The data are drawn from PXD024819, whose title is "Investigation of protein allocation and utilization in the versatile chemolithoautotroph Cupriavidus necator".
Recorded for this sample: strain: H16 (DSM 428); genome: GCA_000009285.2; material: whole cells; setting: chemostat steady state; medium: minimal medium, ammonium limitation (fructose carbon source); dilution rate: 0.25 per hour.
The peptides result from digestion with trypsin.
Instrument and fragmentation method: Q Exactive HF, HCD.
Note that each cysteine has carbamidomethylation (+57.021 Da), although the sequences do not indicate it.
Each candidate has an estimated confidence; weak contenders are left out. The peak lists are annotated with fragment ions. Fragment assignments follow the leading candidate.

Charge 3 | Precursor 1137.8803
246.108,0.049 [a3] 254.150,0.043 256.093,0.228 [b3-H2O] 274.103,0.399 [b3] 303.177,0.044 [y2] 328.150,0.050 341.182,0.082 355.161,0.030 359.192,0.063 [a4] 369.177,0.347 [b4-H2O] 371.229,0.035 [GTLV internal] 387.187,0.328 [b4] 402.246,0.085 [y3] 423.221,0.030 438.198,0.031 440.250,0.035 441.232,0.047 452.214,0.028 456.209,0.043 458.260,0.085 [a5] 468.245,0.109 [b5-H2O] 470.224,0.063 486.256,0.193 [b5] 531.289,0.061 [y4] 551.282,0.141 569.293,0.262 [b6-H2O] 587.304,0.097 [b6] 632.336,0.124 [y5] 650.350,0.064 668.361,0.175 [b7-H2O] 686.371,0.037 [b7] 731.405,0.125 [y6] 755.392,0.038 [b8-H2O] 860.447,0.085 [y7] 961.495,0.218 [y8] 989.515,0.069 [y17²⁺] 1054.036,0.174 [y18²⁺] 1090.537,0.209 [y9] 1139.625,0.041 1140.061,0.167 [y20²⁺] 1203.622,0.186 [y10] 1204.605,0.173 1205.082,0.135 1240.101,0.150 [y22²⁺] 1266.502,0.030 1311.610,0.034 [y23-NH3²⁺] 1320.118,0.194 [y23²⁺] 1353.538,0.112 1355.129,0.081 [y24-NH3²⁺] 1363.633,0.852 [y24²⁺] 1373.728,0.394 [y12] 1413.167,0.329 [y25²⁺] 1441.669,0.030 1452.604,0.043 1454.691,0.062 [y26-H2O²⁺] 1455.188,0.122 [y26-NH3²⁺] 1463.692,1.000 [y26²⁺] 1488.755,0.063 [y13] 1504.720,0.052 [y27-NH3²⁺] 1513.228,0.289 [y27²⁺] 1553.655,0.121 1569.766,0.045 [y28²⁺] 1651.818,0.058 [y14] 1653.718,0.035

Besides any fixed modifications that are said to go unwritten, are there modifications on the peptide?
Negative.

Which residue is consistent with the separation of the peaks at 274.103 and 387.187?
gap=113.084; residue=leucine or isoleucine (L/I); residue mass=113.084

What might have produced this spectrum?
* DGTLVTVSCAEGDEGRIYDGLLETEVTEVQR, 0.99

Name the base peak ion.
That's y26²⁺ at m/z 1463.692, in other words the last 26 residues (TVSCAEGDEGRIYDGLLETEVTEVQR), charge 2+.

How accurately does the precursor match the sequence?
Referenced to the computed m/z of 1137.8789, the error is +1.3 ppm.

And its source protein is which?
Phosphoenolpyruvate synthase (ppsA, Q0KA33), residues 449 to 479.

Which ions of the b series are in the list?
b3, b4, b5, b6 and b7.